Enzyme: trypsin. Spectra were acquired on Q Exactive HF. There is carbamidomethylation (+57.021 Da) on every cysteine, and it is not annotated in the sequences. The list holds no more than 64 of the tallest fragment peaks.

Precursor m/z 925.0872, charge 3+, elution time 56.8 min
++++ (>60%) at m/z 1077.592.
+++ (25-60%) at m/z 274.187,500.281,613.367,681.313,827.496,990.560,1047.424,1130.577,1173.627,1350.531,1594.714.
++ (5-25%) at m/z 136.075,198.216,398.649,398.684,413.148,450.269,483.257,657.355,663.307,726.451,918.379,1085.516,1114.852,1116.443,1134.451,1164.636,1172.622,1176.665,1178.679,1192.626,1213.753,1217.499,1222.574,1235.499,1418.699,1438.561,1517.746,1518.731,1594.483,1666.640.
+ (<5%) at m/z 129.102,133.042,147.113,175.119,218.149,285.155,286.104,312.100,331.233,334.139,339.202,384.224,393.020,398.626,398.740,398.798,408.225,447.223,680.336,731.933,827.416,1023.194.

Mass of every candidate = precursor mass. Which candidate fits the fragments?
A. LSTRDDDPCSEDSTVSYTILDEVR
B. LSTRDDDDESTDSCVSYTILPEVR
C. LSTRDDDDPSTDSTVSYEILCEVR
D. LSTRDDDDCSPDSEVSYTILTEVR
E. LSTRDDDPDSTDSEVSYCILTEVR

LSTRDDDDESTDSCVSYTILPEVR, choice B. A count of matched b and y ions gives 2 for A, 14 for B, 3 for C, 3 for D and 2 for E.

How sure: 0.99
Peak annotations: 133.042 C(cam) immonium; 136.075 Y immonium; 175.119 y1; 274.187 y2; 483.257 y4-NH3; 500.281 y4; 613.367 y5; 726.451 y6; 827.496 y7; 918.379 b8; 990.560 y8; 1047.424 b9; 1077.592 y9; 1116.443 b10-H2O; 1134.451 b10; 1176.665 y10; 1217.499 b11-H2O; 1235.499 b11; 1350.531 b12